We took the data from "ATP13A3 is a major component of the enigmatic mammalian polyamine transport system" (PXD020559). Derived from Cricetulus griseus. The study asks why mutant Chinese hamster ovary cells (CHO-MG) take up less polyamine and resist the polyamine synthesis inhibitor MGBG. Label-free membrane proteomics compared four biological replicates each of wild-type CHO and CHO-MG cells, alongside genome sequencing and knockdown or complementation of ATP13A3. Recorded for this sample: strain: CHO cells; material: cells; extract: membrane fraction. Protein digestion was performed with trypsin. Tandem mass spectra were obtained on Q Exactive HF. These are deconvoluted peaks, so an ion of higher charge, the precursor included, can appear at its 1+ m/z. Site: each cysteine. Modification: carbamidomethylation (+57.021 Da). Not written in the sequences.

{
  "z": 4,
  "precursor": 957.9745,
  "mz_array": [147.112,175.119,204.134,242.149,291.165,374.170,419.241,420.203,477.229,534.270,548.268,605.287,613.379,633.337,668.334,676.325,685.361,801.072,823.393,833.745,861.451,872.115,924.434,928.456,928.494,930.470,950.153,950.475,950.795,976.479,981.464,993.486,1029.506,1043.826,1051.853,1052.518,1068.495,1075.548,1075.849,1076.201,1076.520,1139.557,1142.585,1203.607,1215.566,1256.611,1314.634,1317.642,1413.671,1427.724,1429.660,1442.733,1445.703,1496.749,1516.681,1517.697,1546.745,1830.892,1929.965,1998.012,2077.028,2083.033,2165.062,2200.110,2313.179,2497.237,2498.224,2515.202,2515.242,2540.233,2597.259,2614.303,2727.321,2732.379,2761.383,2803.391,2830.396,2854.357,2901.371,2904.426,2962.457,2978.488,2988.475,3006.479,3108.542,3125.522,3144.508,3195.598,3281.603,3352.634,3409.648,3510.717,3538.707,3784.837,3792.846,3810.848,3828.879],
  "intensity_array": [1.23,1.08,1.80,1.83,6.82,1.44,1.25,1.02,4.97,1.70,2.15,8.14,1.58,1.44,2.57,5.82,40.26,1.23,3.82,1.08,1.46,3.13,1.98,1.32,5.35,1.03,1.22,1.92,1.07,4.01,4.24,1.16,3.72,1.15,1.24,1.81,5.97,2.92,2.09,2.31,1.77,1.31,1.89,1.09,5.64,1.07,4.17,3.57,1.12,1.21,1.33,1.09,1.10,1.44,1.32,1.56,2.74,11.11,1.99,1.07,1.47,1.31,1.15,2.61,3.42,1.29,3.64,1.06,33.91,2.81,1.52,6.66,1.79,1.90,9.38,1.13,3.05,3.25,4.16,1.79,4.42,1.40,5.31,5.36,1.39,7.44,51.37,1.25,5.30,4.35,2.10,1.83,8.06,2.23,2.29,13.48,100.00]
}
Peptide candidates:
  RNVLSDSRPASSSRPGASTATTISDVFSGTFAGAGESGK, 0.99
PTMs: none
Formula: C159H258N50O60
Monoisotopic mass: 3827.8674 Da
Matched intensity: 77%
Cleavages seen: 20 of 38
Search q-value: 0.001
Measured neutral mass: 3827.869 Da
Order not fixed by the main ion series: R1-D6, S7-R8, P9-A20
Matched peaks:
mz,ion
147.112,y1
204.134,y2
291.165,y3
420.203,y4
477.229,y5
548.268,y6
605.287,y7
668.334,b6-NH3
676.325,y8
685.361,b6
823.393,y9
872.115,b26+++
924.434,y10
928.494,b8
950.153,b28+++
981.464,y11
993.486,y21-H2O++
1051.853,b31+++
1068.495,y12
1075.548,b32+++
1215.566,y13
1314.634,y14
1429.660,y15
1496.749,b14-NH3
1516.681,y16
1517.697,y16 M+1
1998.012,b20
2200.110,b22
2313.179,b23
2497.237,b25-H2O
2498.224,b25-NH3
2515.242,b25
2597.259,b26-NH3
2614.303,b26
2761.383,b27
2830.396,b28-H2O
2901.371,y31
2978.488,a30
2988.475,b30-H2O
3006.479,b30
3144.508,y33
3281.603,b33
3352.634,b34
3409.648,b35
3510.717,a36
3538.707,b36
3828.879,p